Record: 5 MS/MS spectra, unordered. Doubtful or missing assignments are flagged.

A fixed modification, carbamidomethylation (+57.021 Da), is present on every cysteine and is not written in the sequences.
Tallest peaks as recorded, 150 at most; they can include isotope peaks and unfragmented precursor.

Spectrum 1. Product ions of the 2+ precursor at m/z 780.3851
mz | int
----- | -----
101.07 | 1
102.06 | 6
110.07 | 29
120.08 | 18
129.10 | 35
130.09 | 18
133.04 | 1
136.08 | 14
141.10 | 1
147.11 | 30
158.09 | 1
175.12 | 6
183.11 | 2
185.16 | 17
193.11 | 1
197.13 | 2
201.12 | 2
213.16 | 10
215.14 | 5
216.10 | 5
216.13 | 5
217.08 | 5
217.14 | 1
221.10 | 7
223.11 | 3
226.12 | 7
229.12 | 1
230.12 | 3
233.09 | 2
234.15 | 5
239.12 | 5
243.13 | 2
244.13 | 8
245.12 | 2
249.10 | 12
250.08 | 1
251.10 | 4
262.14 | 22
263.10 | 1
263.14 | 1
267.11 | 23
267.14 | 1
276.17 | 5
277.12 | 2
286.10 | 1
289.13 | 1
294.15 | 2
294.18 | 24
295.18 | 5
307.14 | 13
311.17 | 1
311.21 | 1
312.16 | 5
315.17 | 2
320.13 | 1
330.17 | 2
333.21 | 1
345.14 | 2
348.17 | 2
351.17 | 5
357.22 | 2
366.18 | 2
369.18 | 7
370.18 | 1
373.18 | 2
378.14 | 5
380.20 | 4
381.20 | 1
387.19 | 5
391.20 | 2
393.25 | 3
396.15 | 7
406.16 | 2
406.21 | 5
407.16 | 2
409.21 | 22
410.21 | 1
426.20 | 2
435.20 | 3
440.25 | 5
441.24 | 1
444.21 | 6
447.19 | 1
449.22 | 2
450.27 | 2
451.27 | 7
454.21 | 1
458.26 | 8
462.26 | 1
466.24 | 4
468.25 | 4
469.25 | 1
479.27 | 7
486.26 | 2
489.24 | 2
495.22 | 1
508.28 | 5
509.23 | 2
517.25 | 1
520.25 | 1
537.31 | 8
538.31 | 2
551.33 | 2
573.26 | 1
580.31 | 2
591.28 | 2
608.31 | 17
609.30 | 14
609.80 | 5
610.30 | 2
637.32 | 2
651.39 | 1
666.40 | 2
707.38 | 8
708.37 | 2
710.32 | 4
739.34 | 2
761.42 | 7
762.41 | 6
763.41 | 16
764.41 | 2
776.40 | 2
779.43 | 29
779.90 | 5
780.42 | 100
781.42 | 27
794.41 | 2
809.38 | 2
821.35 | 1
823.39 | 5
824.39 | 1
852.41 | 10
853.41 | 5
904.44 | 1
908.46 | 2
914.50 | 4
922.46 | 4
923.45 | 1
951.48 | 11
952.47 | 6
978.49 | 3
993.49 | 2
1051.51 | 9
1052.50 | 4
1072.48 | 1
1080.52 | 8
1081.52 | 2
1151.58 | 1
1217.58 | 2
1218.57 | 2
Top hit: VLEHEVSQEVFDK as its M+1 isotope
Confidence: strong, 90%
Runners-up: none found
Molecular formula: C69H107N17O24 | Precursor neutral mass: 1558.756 Da (M+1 peak)
Peak identities:
101.07,immonium Q
102.06,immonium E
110.07,immonium H
120.08,immonium F
129.10,y1-H2O
130.09,y1-NH3
147.11,y1
185.16,a2
201.12,internal-EV-CO
213.16,b2
215.14,internal-LE-CO
216.10,internal-SQ
229.12,internal-EV
239.12,internal-EH-CO
243.13,internal-LE
244.13,y2-H2O
245.12,y2-NH3
249.10,internal-EH-H2O
262.14,y2
263.10,internal-FD
263.14,y2 isotope
267.11,internal-EH
315.17,internal-VSQ
345.14,internal-SQE
348.17,internal-HEV-H2O
366.18,internal-HEV
378.14,internal-EHE-H2O
380.20,internal-LEH
381.20,internal-LEH isotope
391.20,y3-H2O
396.15,internal-EHE
409.21,y3
410.21,y3 isotope
444.21,internal-EVSQ
451.27,a4
479.27,b4
495.22,internal-EHEV
508.28,y4
517.25,b9-H2O²⁺
580.31,a5
608.31,b5
609.30,y10²⁺
609.80,y10²⁺ isotope
610.30,y10²⁺ 2nd isotope
637.32,y5
707.38,b6
776.40,b7-H2O
779.90,prec²⁺
794.41,b7
852.41,y7
853.41,y7 isotope
904.44,b8-H2O
922.46,b8
951.48,y8
1051.51,b9
1080.52,y9
1081.52,y9 isotope
1217.58,y10

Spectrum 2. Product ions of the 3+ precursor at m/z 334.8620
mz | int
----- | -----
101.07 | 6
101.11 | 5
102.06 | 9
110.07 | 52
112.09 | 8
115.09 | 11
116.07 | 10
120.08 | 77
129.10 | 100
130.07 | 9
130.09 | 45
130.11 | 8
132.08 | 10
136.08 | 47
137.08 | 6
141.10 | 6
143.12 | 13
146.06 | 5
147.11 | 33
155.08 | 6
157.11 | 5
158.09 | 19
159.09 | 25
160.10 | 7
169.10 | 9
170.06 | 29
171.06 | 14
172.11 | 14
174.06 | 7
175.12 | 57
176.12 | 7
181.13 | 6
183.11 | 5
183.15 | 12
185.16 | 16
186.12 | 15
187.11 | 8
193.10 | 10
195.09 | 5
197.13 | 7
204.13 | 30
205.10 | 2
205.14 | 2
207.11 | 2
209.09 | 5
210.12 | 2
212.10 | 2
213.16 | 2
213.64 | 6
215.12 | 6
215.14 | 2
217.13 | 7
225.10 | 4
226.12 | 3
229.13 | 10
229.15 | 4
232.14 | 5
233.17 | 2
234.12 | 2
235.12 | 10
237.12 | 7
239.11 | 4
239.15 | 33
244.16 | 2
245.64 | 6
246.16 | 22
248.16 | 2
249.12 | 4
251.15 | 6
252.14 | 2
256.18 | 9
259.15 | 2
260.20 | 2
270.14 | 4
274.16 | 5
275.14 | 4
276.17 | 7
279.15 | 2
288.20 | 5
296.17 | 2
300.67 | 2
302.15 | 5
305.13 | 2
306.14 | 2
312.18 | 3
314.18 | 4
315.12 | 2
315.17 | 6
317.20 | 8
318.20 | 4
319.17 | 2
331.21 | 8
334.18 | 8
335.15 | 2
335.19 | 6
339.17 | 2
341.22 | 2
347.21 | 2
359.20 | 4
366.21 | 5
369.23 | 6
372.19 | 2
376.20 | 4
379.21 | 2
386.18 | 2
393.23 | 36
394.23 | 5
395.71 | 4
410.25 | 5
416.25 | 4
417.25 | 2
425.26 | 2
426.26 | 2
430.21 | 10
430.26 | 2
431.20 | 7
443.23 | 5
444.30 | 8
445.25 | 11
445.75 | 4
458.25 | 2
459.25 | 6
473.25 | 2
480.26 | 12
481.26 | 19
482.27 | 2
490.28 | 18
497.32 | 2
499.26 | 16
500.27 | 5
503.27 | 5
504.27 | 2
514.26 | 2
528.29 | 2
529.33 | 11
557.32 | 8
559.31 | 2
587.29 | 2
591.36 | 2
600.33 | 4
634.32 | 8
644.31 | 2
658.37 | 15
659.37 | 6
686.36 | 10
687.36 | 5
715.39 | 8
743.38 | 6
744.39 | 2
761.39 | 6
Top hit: IKE[+14.0157]GAAMIR
Confidence: very weak, 35%
Runners-up: none found
Precursor neutral mass: 1001.564 Da
Peak identities:
101.11,immonium K
112.09,immonium R-NH3
157.11,y1-H2O
158.09,y1-NH3
175.12,y1
176.12,y1 isotope
210.12,y3²⁺
245.64,y4²⁺
288.20,y2
372.19,y7-H2O²⁺
445.25,y8²⁺
445.75,y8²⁺ isotope
473.25,y4-NH3
490.28,y4
715.39,b7
743.38,y7-H2O
744.39,y7-H2O isotope
761.39,y7

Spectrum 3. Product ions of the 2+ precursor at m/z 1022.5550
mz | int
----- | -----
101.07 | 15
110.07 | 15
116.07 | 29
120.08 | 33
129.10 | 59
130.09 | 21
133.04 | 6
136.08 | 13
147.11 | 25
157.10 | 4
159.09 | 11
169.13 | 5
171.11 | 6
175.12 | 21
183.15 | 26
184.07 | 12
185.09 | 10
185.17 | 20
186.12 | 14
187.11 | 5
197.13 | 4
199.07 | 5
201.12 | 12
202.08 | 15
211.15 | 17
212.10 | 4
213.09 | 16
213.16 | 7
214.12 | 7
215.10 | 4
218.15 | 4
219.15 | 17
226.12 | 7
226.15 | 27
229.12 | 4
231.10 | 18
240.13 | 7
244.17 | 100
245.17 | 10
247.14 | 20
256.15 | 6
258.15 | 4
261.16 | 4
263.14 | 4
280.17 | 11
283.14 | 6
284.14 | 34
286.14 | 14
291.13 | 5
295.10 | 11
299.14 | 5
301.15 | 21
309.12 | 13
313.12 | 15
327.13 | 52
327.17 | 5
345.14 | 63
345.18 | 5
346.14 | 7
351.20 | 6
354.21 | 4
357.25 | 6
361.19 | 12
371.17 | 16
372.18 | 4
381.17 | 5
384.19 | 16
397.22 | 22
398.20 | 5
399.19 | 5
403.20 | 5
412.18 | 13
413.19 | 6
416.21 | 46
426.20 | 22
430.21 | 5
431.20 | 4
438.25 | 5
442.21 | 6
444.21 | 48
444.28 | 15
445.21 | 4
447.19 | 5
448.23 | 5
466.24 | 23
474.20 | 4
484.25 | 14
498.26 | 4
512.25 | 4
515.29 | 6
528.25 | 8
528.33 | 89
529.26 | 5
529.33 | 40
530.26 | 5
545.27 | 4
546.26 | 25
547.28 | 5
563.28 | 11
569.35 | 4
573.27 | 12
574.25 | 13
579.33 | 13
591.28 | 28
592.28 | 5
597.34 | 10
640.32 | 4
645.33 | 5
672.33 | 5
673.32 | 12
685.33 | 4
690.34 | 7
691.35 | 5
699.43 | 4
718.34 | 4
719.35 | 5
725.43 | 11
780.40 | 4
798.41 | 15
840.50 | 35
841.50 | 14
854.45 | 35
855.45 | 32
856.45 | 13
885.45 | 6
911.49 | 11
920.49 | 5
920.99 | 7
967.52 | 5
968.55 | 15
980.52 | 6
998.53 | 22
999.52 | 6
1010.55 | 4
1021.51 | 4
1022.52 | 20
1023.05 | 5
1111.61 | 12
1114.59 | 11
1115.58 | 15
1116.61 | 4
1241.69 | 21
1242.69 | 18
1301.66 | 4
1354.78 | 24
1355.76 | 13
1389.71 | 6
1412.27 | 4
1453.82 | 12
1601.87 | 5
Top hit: E[+14.0157]SNVFVIGSEKPWISLPK
Confidence: strong, 90%
Runners-up: none found
Molecular formula: C96H150N22O27 | Precursor error: -4.2 ppm | Precursor neutral mass: 2043.095 Da
Peak identities:
116.07,a1
120.08,immonium F
129.10,y1-H2O
130.09,y1-NH3
147.11,y1
159.09,immonium W
213.09,b2-H2O
226.15,y2-H2O
231.10,b2
240.13,internal-IGS-H2O
244.17,y2
245.17,y2 isotope
258.15,internal-IGS
283.14,internal-SNV-H2O
301.15,internal-SNV
327.13,b3-H2O
345.14,b3
346.14,b3 isotope
357.25,y3
361.19,internal-NVF
397.22,internal-PWI
416.21,a4
426.20,b4-H2O
444.21,b4
444.28,y4
445.21,b4 isotope
484.25,internal-PWIS
563.28,a5
573.27,b5-H2O
574.25,b5-NH3
591.28,b5
592.28,b5 isotope
597.34,internal-PWISL
672.33,b6-H2O
673.32,b6-NH3
690.34,b6
691.35,b6 isotope
725.43,y6-H2O
840.50,y7
841.50,y7 isotope
1241.69,y11
1242.69,y11 isotope
1354.78,y12

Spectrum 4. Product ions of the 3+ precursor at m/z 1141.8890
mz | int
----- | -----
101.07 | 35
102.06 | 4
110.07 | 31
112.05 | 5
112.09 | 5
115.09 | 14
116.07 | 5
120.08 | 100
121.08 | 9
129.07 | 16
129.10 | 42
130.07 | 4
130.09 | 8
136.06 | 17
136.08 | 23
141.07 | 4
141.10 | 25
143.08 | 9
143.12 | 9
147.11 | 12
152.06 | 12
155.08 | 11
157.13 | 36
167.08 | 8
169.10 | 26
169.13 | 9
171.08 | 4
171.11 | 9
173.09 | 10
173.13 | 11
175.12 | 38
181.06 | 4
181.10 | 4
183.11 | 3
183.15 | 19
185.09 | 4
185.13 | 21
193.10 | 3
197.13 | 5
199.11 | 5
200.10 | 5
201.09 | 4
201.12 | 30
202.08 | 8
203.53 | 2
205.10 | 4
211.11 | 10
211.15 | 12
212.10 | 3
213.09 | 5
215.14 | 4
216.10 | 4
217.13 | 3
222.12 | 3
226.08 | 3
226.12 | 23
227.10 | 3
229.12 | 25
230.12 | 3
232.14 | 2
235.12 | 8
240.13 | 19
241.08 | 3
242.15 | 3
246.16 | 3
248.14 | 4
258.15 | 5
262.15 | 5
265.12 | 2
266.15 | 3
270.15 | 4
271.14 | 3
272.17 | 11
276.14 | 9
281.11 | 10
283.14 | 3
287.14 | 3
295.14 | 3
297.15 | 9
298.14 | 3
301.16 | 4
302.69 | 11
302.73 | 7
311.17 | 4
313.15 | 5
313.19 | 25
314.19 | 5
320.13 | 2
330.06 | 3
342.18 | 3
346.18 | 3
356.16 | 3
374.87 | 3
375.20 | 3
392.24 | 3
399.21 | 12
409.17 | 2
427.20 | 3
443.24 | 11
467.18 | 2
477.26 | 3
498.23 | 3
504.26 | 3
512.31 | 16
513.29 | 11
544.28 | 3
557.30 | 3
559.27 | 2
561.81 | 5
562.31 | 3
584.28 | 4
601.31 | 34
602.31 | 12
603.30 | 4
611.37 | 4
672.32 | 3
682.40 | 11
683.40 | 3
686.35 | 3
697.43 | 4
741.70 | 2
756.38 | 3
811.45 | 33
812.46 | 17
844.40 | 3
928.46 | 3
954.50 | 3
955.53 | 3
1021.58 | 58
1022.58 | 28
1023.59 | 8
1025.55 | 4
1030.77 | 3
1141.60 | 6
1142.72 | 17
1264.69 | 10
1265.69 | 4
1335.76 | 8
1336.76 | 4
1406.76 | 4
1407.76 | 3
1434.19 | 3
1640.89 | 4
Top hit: AIQFGFDES[+79.9663]PAITHSTPHAAGSVPIPIPGSNAR as its M+1 isotope
Confidence: very weak, 30%
Runners-up: AIQFGFDESPAITHST[+79.9663]PHAAGSVPIPIPGSNAR as its M+1 isotope (very weak, 30%); AIQFGFDESPAITHS[+79.9663]TPHAAGSVPIPIPGSNAR as its M+1 isotope (very weak, 15%); AIQFGFDESPAIT[+79.9663]HSTPHAAGSVPIPIPGSNAR as its M+1 isotope (very weak, 10%)
Precursor neutral mass: 3422.645 Da (M+1 peak)
Peak identities for the leading candidate:
101.07,immonium Q
102.06,immonium E
110.07,immonium H
112.09,immonium R-NH3
120.08,immonium F
121.08,immonium F isotope
157.13,a2
175.12,y1
185.13,b2
200.10,internal-AAG
216.10,internal-AGS
246.16,y2
301.16,y6²⁺
313.19,b3
314.19,b3 isotope
320.13,internal-GFD
356.16,internal-PGSN
443.24,b4-NH3
504.26,y5
584.28,y6-NH3
601.31,y6
602.31,y6 isotope
811.45,y8
1021.58,y10
1022.58,y10 isotope
1023.59,y10 2nd isotope
1264.69,y13
1265.69,y13 isotope
1335.76,y14
1336.76,y14 isotope
1406.76,y15
1407.76,y15 isotope
1640.89,y17

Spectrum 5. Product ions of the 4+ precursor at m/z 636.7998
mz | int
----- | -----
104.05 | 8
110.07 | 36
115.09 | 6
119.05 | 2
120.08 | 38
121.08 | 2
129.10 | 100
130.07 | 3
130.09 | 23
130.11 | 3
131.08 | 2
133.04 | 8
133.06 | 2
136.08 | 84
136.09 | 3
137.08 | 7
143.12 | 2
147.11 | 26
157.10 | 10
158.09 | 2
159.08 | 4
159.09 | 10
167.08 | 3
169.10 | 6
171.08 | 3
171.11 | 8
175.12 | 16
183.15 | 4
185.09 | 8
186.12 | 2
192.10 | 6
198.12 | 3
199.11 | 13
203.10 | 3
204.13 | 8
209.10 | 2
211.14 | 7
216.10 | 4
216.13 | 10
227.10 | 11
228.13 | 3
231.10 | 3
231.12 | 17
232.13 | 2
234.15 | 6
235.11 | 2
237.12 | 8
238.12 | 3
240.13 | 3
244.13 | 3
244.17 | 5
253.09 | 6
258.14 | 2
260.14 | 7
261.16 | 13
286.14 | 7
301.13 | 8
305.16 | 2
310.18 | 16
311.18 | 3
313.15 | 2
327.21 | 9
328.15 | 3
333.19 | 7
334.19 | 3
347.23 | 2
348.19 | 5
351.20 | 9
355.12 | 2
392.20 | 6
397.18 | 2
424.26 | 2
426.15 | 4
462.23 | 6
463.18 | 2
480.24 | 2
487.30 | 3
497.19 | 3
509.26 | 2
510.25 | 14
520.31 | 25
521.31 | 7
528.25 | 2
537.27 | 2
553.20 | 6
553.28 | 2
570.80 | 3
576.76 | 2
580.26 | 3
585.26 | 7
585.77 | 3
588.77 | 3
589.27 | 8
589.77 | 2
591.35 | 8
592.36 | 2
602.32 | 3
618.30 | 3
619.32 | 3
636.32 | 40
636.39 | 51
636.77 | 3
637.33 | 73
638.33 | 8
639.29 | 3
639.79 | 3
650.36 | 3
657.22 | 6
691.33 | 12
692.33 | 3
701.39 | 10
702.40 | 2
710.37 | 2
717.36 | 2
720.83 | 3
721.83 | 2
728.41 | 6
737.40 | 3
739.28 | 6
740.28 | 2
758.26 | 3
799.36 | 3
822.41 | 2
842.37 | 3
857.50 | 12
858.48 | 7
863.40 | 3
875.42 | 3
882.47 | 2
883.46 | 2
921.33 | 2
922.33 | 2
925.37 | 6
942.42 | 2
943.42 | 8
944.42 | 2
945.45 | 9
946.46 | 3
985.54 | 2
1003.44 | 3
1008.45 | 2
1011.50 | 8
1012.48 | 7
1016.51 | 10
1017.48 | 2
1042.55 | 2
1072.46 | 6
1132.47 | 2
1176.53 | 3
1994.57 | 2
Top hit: FDKHYPSAGVYTCAGCHAPLYK as its M+2 isotope
Confidence: very strong, 99%
Runners-up: none found
Molecular formula: C115H164N30O32S2 | Precursor neutral mass: 2543.170 Da (M+2 peak)
Peak identities:
110.07,immonium H
120.08,immonium F
121.08,immonium F isotope
129.10,y1-H2O
130.09,y1-NH3
130.11,y1-H2O isotope
133.04,immonium C(cam)
136.08,immonium Y
137.08,immonium Y isotope
147.11,y1
216.10,internal-SAG
228.13,internal-AGV
235.11,a2
310.18,y2
311.18,y2 isotope
355.12,internal-GCH
426.15,internal-AGCH
510.25,b4-H2O
520.31,y4
521.31,y4 isotope
528.25,b4
580.26,y10-NH3²⁺
588.77,y10²⁺
589.27,y10²⁺ isotope
589.77,y10²⁺ 2nd isotope
591.35,y5
592.36,y5 isotope
639.29,y11²⁺
639.79,y11²⁺ isotope
691.33,b5
692.33,b5 isotope
720.83,y12²⁺
728.41,y6
799.36,b14²⁺
875.42,b7
945.45,y8
1016.51,y9
1176.53,y10

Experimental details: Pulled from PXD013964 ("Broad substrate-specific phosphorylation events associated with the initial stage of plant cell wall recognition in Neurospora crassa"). The sample comes from Neurospora crassa. The proteins underwent trypsin digestion. Run on Q Exactive.